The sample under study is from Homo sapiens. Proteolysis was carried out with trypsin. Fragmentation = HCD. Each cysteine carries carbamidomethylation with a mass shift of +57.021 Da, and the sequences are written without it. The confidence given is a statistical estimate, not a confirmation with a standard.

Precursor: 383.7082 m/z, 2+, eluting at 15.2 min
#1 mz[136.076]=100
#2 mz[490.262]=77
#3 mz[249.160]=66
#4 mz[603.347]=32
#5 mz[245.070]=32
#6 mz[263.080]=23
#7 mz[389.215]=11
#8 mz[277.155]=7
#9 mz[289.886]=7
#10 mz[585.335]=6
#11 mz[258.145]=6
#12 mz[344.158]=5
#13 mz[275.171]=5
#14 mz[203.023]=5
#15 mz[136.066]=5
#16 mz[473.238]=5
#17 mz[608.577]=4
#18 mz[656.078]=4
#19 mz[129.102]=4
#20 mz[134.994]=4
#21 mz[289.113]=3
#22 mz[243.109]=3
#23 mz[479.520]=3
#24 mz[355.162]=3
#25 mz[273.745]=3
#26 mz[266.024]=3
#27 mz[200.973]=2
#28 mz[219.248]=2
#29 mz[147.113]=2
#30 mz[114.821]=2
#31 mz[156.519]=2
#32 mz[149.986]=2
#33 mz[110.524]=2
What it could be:
#1 YLTNQK - 99%
Calculated monoisotopic mass: 765.4021 Da | Share of listed intensity explained: 75% | Bond coverage: 5 of 5 | Protein match: Chromatin modification-related protein MEAF6 (MEAF6, Q9HAF1) | Position in protein: 64-69 | Observed mass: 765.402 Da
Peak annotations:
ion	m/z
y1-H2O+	129.102
Imm-Y	136.076
y1+	147.113
internal NQ	243.109
a2+	249.160
y2-NH3+	258.145
y2+	275.171
b2+	277.155
internal TNQ	344.158
y3+	389.215
y4-NH3+	473.238
y4+	490.262
y5-H2O+	585.335
y5+	603.347